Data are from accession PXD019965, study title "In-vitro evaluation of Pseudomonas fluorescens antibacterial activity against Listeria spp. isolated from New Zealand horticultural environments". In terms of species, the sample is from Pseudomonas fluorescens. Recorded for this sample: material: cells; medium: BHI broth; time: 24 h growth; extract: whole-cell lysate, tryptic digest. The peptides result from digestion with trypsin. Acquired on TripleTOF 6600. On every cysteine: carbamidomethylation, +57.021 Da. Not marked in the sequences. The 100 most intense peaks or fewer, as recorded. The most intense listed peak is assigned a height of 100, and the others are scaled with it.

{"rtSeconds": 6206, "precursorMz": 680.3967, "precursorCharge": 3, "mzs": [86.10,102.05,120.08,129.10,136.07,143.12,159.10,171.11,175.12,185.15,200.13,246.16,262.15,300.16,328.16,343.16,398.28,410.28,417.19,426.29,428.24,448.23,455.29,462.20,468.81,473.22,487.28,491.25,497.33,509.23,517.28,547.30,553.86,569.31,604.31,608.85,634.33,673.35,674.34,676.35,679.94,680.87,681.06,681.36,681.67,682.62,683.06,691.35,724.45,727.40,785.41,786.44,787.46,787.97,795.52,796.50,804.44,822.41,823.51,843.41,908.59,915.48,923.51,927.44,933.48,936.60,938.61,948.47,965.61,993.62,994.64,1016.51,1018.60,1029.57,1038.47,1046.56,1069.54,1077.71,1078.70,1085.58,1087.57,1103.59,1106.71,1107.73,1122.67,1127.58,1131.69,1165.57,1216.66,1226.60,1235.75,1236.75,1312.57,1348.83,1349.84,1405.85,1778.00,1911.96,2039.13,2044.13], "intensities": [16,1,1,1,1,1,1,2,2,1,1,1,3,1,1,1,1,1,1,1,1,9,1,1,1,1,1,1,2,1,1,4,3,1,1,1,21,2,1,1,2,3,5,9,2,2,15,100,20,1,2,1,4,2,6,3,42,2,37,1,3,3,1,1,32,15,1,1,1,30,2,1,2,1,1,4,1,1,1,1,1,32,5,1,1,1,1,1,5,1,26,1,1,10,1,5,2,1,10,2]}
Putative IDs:
* RLGVIGAGVIGLELGSVWSR, almost certain
Modifications: none | Precursor mass error: -0.2 ppm | Matched intensity: 80% | Observed mass: 2038.168 Da | Residues the ladder does not order: R1-V4, I5-G8
Marked peaks:
691.35,y6
804.44,y7
823.51,b9
933.48,y8
1103.59,y10
993.62,b11
1235.75,b13
634.33,y5
724.45,b8
86.10,imm L/I
936.60,b10
1348.83,b14
448.23,y3
795.52,a9
1106.71,b12
1216.66,y11
1405.85,b15
547.30,y4
1046.56,y9
915.48,y8-H2O
553.86,b12^2+
262.15,y2
673.35,y6-H2O
175.12,y1
787.97,b17-NH3^2+
171.11,LG internal
1236.75,b13 isotope
608.85,y11^2+
1349.84,b14 isotope
1085.58,y10-H2O
426.29,b4
143.12,LG-CO internal
468.81,b10^2+
786.44,y7-H2O